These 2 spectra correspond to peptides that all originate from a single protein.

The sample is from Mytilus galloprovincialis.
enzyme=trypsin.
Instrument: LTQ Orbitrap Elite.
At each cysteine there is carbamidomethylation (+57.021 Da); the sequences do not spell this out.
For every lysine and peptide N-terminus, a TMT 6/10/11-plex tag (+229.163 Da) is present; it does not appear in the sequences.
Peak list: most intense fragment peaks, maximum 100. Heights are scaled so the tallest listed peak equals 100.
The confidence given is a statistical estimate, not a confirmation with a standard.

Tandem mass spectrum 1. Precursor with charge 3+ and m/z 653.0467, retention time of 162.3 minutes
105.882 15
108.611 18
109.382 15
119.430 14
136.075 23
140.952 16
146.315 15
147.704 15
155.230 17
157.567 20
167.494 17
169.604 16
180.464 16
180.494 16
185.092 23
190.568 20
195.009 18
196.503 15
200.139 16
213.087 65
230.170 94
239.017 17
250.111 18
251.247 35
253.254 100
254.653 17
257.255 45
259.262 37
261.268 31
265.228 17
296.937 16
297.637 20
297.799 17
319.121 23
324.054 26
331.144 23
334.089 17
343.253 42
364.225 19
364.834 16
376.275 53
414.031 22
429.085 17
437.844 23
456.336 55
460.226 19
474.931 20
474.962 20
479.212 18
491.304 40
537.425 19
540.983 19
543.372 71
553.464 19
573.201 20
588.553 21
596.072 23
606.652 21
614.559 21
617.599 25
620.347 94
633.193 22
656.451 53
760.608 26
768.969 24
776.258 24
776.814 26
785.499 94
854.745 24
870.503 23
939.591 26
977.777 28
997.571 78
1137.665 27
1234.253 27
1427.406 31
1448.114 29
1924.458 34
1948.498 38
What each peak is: y1 +K 376.275 | y2 +D 491.304 | y3 +E 620.347 | b1 +L 343.253 | b2 +L 456.336 | b3 +S 543.372 | b4 +I 656.451 | b5 +E 785.499 | b7 +PD 997.571 | whole tag 230.170
Leading candidate: LLSIEPDINLEDK (prob. 99%)

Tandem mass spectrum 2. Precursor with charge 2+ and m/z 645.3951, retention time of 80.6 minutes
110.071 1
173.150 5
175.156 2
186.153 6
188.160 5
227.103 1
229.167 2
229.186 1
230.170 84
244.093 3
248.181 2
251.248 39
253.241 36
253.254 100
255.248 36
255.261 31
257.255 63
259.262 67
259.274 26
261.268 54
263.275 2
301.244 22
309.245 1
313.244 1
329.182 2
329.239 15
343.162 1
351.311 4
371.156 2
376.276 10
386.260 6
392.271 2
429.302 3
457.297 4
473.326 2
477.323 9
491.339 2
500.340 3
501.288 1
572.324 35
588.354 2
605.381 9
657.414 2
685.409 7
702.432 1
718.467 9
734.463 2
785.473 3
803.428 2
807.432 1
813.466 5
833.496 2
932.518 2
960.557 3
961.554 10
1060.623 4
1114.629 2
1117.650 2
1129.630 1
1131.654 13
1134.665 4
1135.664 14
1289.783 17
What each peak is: y1 +K 376.276 | y2 +T 477.323 | y3 +Q 605.381 | y4 +I 718.467 | y5 +D 833.496 | y7 +GA 961.554 | b1 +V 329.239 | b2 +G 386.260 | b3 +A 457.297 | b4 +D 572.324 | b5 +I 685.409 | b6 +Q 813.466 | y3-NH3 588.354 | a1 301.244 | a3 429.302 | a5 657.414 | a6 785.473 | precursor 1289.783 | whole tag 230.170
Leading candidate: VGADIQTK (prob. 99%)

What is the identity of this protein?
Poly [ADP-ribose] polymerase (MGAL_10B032600, A0A8B6CYA7).